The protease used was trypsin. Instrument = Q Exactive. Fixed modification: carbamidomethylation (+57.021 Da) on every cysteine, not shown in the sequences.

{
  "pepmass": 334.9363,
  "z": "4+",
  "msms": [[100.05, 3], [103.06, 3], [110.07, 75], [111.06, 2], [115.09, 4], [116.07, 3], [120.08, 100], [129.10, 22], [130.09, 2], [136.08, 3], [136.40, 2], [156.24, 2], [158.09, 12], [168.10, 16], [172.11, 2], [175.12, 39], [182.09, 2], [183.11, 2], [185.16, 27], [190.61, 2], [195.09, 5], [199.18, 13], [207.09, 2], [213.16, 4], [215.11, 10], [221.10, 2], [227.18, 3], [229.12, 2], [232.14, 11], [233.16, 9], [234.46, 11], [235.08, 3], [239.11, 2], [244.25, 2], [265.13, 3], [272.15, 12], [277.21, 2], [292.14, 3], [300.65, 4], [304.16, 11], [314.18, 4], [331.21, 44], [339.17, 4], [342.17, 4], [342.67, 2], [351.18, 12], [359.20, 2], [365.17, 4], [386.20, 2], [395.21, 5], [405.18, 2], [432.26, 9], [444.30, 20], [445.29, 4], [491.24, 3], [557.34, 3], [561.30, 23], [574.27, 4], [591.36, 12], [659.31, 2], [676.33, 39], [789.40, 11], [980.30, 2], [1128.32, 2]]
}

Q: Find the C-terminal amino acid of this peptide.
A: R (arginine).

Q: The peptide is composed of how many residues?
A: 12 amino acid residues.

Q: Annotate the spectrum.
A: [(110.07, "imm(H)"), (120.08, "imm(F)"), (158.09, "y1-NH3"), (175.12, "y1"), (182.09, "b3-NH3^2"), (185.16, "int IV-CO"), (190.61, "b3^2"), (195.09, "int HG"), (213.16, "int IV"), (215.11, "y2-NH3"), (221.10, "int TH-H2O"), (232.14, "y2"), (239.11, "int TH"), (314.18, "y3-NH3"), (331.21, "y3"), (365.17, "b7-NH3^2"), (444.30, "y4"), (491.24, "b5-NH3"), (591.36, "y5")]

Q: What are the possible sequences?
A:
* KNHGATHFIVGR 0.99

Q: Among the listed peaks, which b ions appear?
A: b3.

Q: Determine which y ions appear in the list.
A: y1, y2, y3, y4 and y5.

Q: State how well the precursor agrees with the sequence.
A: Error +0.1 ppm vs. calculated m/z 334.9363.

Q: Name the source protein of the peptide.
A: Sulfate adenylyltransferase (cys-11, Q7SE75), residues 281 to 292.